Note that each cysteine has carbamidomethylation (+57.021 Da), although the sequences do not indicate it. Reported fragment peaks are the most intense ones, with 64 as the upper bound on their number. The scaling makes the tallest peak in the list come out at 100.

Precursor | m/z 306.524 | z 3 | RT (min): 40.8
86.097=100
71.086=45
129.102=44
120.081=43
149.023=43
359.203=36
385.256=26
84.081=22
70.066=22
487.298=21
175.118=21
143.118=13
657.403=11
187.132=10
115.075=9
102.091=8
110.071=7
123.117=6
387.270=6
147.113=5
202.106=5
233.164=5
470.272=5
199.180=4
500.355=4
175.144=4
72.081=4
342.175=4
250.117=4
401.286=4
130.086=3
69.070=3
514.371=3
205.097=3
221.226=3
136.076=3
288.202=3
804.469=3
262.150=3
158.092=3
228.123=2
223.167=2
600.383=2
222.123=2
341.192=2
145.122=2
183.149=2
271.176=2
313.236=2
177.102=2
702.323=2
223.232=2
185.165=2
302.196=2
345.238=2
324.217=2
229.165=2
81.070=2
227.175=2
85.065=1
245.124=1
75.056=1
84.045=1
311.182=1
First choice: LFGIKPSR
Confidence in the match: 0.99
Calculated monoisotopic mass: 916.5494 Da
Intensity explained: 51%
Bonds covered: 7 of 7
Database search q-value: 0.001
Peak annotations: 70.066 [imm(P)]; 84.081 [imm(K-NH3)]; 86.097 [imm(L/I)]; 120.081 [imm(F)]; 158.092 [y1-NH3]; 175.118 [y1]; 177.102 [int FG-CO]; 205.097 [int FG]; 233.164 [a2]; 245.124 [y2-NH3]; 262.150 [y2]; 271.176 [b5-H2O^2+]; 341.192 [y3-H2O]; 342.175 [y3-NH3]; 359.203 [y3]; 470.272 [y4-NH3]; 487.298 [y4]; 600.383 [y5]; 657.403 [y6]; 804.469 [y7]

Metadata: Species sampled: Schistosoma mansoni. Experimental condition: material: male head; time: adult, 45 days after mouse infection; sex: male. Digest: trypsin.